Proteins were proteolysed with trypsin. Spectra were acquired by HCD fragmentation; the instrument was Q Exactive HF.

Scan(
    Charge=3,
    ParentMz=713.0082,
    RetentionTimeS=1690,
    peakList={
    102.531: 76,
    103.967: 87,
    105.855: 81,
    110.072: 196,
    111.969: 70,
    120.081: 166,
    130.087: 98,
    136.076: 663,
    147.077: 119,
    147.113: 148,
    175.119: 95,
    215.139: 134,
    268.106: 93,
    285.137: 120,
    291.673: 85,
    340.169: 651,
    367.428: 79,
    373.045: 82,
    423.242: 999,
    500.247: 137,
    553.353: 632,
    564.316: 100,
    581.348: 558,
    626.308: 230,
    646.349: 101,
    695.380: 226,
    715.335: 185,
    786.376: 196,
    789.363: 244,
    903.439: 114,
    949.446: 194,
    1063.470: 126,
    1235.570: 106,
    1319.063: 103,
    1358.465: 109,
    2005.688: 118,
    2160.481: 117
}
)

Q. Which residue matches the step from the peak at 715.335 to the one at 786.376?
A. Measured gap 71.041 versus residue mass 71.037: a match to alanine (A).

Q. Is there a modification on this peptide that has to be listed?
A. None.

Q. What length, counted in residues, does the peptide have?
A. Number of residues: 18.

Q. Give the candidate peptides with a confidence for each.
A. FHNNLYLATNYANTHTDK
Conf.: 0.99

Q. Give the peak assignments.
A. 110.072 is immonium H; 120.081 is immonium F; 130.087 is y1-NH3; 136.076 is immonium Y; 147.113 is y1; 285.137 is b2; 500.247 is y4; 626.308 is b5; 715.335 is y6; 786.376 is y7; 789.363 is b6; 949.446 is y8; 1063.470 is y9; 1235.570 is y11

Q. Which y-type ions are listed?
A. y1, y4, y6, y7, y8, y9 and y11.

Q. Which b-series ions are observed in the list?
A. b2, b5 and b6.

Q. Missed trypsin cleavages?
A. No site was missed.

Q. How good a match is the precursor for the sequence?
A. theoretical_mz=713.0081; error=+0.1 ppm.